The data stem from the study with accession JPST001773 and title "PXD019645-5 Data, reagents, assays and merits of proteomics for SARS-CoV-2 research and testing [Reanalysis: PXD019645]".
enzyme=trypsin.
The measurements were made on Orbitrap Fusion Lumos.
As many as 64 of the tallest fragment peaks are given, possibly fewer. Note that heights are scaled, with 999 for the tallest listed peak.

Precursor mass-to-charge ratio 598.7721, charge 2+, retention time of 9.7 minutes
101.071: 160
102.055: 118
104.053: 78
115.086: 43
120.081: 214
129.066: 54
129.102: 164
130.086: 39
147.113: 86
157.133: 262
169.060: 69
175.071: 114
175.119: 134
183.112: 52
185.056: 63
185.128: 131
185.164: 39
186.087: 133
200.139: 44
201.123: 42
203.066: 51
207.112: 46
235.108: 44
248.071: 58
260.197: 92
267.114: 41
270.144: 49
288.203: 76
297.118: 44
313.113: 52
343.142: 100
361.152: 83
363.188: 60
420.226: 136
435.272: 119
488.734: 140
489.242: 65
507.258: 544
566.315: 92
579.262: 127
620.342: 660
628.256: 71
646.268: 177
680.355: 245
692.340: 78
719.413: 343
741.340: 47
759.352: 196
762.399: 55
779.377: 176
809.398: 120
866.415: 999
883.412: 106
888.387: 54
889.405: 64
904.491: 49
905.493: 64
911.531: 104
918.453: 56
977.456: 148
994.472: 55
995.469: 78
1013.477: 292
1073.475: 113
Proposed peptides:
  DSQGENMFLR | 0.99
Calculated mass: 1195.5292 Da
Error: +0.4 ppm
Bond coverage: 8 of 9
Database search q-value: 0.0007
Precursor neutral mass: 1195.530 Da
Fragment ions: 175.119 [y1] | 288.203 [y2] | 435.272 [y3] | 566.315 [y4] | 680.355 [y5] | 809.398 [y6] | 866.415 [y7] | 994.472 [y8] | 203.066 [b2] | 977.456 [y8-NH3] | 488.734 [y8-H2O²⁺] | 185.056 [b2-H2O] | 313.113 [b3-H2O] | 175.071 [a2] | 101.071 [Q immonium] | 102.055 [E immonium] | 104.053 [M immonium] | 120.081 [F immonium]